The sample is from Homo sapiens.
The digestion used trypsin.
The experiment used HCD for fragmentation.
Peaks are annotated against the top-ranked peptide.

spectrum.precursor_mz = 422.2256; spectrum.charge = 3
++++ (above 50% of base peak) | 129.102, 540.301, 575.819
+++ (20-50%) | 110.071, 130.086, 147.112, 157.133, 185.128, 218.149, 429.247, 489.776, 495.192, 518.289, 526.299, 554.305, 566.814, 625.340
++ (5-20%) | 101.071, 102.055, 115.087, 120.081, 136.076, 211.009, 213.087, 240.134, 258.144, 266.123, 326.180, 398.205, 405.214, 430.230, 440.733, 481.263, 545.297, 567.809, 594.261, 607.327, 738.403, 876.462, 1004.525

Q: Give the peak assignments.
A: 147.112 (y1); 218.149 (y2); 430.230 (y4); 266.123 (b2); 495.192 (b4); 594.261 (b5); 129.102 (y1-H2O); 130.086 (y1-NH3); 101.071 (imm(Q)); 110.071 (imm(H))

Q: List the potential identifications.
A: HQNDVKIPDAK
Match confidence: very high
Runners-up: nothing close

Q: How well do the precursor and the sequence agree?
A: The calculated m/z comes out at 422.2263, for an error of -1.7 ppm.

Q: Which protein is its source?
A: Transmembrane protein 70, mitochondrial (TMEM70, Q9BUB7), residues 196 to 206.

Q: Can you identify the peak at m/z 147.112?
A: It is y1 at m/z 147.112: the last residue (K), charge 1+.

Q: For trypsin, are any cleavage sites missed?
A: No cut occurred after K6, so the count is 1.